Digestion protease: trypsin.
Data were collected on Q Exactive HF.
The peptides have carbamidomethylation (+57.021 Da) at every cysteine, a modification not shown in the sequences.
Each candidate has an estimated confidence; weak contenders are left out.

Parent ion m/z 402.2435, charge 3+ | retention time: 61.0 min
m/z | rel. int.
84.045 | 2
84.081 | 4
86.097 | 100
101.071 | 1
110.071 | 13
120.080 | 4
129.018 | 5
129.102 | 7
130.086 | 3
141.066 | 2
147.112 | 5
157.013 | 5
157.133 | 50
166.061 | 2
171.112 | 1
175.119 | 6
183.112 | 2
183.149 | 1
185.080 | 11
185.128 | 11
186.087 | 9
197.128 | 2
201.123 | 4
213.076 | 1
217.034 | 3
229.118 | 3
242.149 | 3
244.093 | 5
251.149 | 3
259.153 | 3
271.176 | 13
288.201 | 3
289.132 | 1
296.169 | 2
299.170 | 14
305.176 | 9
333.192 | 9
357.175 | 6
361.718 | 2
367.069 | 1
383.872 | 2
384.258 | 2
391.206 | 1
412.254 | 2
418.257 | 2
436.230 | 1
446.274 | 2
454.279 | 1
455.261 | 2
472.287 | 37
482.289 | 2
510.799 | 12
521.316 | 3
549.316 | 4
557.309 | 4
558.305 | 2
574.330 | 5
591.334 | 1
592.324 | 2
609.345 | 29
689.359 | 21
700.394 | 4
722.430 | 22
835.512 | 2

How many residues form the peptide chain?
Its length is 12 residues.

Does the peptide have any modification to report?
No.

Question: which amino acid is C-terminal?
Arginine (R)

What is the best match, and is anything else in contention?
1) ALGGAIIHPSIR (prob. 99%)

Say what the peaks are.
86.097 -> imm. L/I; 157.133 -> a2; 472.287 -> y4; 609.345 -> y5; 722.430 -> y6; 299.170 -> b4; 271.176 -> y2-NH3; 110.071 -> imm. H; 510.799 -> y10 2+; 185.128 -> b2; 186.087 -> int(GGA); 305.176 -> y5 2+; 175.119 -> y1; 201.123 -> int(SI); 251.149 -> int(IH); 242.149 -> b3; 288.201 -> y2; 361.718 -> y6 2+; 835.512 -> y7; 418.257 -> y7 2+; 455.261 -> y4-NH3; 296.169 -> y5-H2O 2+; 592.324 -> y5-NH3; 482.289 -> y9 2+; 183.112 -> int(SI-H2O); 591.334 -> y5-H2O; 454.279 -> y4-H2O; 171.112 -> int(LG)